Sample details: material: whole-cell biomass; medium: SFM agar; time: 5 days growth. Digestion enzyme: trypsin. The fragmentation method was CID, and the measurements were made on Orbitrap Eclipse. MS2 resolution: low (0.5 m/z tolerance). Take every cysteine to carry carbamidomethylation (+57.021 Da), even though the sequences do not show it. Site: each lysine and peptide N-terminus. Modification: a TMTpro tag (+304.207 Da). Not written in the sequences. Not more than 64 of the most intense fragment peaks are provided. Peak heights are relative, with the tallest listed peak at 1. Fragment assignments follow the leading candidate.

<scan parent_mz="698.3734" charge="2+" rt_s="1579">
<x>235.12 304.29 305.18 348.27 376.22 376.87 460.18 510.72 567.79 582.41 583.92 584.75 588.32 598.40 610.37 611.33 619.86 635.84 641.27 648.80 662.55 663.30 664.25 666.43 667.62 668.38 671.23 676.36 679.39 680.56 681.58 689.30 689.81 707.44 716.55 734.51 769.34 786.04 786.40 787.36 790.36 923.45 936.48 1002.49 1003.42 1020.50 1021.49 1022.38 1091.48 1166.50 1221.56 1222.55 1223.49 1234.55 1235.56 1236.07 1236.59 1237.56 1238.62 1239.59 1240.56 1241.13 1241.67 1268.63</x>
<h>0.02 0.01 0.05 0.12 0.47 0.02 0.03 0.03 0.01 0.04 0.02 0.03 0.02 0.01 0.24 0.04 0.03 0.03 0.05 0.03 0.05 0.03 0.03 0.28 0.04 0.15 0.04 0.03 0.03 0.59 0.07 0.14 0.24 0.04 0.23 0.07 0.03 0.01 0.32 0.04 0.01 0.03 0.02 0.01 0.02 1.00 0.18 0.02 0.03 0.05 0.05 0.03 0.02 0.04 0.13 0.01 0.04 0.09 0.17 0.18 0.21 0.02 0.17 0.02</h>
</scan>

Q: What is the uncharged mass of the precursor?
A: Neutral mass: 1394.732 Da; formula: (m/z − 1.00728) × 2.

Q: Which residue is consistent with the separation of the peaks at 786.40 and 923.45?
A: Difference 137.05, in line with histidine (H) (residue mass 137.06).

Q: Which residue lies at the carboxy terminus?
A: Arginine, i.e. R.

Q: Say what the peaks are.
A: 348.27 -> a1; 376.22 -> b1; 460.18 -> y5; 510.72 -> y10 2+; 582.41 -> a3; 610.37 -> b3; 611.33 -> b3 13C; 671.23 -> y7-H2O; 679.39 -> a4; 689.30 -> y7; 707.44 -> b4; 769.34 -> y8-NH3; 786.40 -> y8; 787.36 -> y8 13C; 923.45 -> y9; 936.48 -> b6; 1002.49 -> y10-H2O; 1003.42 -> y10-NH3; 1020.50 -> y10; 1021.49 -> y10 13C; 1221.56 -> b10; 1222.55 -> b10 13C

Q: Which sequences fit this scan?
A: APHPTQGGGNR (very high)

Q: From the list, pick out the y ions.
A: y5, y7, y8, y9 and y10.

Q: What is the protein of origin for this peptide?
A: Catalase-peroxidase (katG, A0ABY3WQJ1), residues 27 to 37.